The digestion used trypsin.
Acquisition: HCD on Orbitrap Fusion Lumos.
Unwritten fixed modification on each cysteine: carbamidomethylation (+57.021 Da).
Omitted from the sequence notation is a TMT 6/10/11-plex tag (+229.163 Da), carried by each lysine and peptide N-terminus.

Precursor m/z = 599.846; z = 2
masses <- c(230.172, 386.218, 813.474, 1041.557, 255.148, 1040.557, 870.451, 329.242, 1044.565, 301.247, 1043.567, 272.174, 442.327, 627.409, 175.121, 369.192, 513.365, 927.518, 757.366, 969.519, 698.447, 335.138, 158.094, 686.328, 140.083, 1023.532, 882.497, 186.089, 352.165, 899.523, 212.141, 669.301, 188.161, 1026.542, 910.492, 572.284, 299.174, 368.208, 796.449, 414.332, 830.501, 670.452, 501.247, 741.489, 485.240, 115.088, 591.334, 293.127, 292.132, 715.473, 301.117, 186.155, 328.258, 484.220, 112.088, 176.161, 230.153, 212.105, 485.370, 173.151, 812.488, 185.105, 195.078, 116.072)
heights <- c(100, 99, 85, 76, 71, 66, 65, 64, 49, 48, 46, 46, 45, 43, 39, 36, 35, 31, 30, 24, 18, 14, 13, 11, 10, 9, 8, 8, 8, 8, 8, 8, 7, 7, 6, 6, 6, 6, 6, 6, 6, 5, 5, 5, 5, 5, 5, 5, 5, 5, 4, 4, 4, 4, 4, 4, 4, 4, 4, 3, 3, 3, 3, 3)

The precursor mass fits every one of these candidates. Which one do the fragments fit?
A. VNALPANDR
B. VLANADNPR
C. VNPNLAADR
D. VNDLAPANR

Best fit: B
In terms of matched b and y ions, the counts are 5 for A, 15 for B, 3 for C and 3 for D.

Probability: 99%
Peak labels: 112.088 -> immonium R-17; 158.094 -> y1-17; 175.121 -> y1; 186.089 -> AN internal; 212.105 -> NP internal; 230.172 -> whole tag; 255.148 -> y2-17; 272.174 -> y2; 299.174 -> LAN internal; 301.117 -> NAD internal; 301.247 -> a1; 329.242 -> b1; 368.208 -> y3-18; 369.192 -> y3-17; 386.218 -> y3; 414.332 -> a2; 442.327 -> b2; 484.220 -> y4-17; 485.370 -> a3; 501.247 -> y4; 513.365 -> b3; 572.284 -> y5; 591.334 -> prec-17^2+; 627.409 -> b4; 669.301 -> y6-17; 670.452 -> a5; 686.328 -> y6; 698.447 -> b5; 757.366 -> y7; 796.449 -> b6-17; 813.474 -> b6; 870.451 -> y8; 899.523 -> a7; 910.492 -> b7-17; 927.518 -> b7